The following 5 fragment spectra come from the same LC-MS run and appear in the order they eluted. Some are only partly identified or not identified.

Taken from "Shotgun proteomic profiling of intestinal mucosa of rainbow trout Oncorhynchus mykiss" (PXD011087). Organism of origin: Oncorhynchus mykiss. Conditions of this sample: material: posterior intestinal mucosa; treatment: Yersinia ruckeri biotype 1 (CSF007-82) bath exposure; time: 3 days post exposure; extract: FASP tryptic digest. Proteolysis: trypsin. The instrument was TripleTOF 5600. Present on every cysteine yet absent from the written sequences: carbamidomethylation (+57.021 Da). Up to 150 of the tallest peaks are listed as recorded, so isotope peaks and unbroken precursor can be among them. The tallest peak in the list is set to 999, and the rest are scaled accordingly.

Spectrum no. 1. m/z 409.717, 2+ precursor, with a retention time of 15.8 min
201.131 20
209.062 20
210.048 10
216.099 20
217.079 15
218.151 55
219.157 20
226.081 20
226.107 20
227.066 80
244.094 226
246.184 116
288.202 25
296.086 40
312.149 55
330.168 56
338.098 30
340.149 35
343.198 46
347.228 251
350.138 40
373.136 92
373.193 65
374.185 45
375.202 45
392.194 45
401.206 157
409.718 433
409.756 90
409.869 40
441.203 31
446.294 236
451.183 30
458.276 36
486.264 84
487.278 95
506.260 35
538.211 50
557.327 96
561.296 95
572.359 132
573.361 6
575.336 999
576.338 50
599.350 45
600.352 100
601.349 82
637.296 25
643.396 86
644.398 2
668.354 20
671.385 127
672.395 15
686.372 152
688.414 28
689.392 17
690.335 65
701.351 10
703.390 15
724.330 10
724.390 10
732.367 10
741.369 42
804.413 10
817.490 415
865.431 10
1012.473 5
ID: DQEVTVK (85%)
Fragment annotation:
a2 216.10
b2-H2O 226.08
b2-NH3 227.07
b2 244.09
y2 246.18
internal-EVT 330.17
y6-H2O^2+ 343.20
y3 347.23
b3 373.14
parent-NH3^2+ 401.21
parent^2+ 409.72
y4 446.29
y5-H2O 557.33
y5 575.34
y5 iso1 576.34
y6-NH3 686.37
y6 703.39

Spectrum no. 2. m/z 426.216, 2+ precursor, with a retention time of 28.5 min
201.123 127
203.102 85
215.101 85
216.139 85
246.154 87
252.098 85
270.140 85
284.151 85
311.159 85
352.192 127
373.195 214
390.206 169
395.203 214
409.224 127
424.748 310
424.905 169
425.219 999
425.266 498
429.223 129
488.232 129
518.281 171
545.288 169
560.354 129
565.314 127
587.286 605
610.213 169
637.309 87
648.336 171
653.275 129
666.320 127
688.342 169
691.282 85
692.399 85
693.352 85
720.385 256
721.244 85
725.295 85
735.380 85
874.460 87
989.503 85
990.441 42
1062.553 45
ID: not identified

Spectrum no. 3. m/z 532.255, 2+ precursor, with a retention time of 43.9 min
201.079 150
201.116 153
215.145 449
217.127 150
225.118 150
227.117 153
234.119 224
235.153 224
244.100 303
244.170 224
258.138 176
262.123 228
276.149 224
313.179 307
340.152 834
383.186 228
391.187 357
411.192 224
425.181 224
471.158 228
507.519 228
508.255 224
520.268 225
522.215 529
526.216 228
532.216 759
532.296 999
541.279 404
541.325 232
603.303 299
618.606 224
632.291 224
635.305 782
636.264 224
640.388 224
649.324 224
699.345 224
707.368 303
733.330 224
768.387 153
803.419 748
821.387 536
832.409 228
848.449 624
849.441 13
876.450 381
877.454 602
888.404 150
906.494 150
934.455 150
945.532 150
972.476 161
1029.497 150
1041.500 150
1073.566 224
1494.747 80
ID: ELDALMDEK (75%)
Fragment annotation:
b3-H2O 340.15
y3 391.19
y7^2+ 411.19
y4 522.22
y5 635.31
y7 821.39
y8 934.46

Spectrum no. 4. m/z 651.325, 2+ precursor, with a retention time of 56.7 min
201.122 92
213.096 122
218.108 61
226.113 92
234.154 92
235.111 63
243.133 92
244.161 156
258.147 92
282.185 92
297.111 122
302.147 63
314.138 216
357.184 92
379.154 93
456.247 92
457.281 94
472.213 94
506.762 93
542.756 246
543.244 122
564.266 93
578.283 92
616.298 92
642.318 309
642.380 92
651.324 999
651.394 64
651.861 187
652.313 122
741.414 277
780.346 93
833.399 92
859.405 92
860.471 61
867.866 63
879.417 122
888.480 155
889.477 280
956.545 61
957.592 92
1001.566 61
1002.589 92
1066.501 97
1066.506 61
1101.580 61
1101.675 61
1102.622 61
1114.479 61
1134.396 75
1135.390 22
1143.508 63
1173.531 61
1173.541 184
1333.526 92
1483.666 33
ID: none found

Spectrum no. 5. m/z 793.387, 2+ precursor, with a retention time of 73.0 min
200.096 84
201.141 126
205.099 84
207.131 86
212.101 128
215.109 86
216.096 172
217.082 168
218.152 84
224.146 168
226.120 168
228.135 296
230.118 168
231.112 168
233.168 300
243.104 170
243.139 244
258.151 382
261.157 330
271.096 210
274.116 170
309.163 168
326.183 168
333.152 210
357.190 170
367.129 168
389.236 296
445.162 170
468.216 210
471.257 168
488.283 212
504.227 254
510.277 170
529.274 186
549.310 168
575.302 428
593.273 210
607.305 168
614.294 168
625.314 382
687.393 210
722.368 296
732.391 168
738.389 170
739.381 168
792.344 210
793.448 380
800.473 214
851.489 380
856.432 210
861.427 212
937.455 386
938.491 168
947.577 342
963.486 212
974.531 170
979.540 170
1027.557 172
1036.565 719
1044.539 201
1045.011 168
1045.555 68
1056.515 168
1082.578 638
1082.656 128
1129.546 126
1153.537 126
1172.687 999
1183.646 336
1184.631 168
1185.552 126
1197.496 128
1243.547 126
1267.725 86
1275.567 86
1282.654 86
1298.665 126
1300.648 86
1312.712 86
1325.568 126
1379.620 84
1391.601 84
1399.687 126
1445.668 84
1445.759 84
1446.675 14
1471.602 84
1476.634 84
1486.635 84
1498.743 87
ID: EGSEFGQLIDSYIK (85%)
Fragment annotation:
y9-NH3^2+ 510.28
y5-H2O 607.31
y5 625.31
y6 738.39
y7 851.49
y8 979.54
y9 1036.57
y10 1183.65
y12 1399.69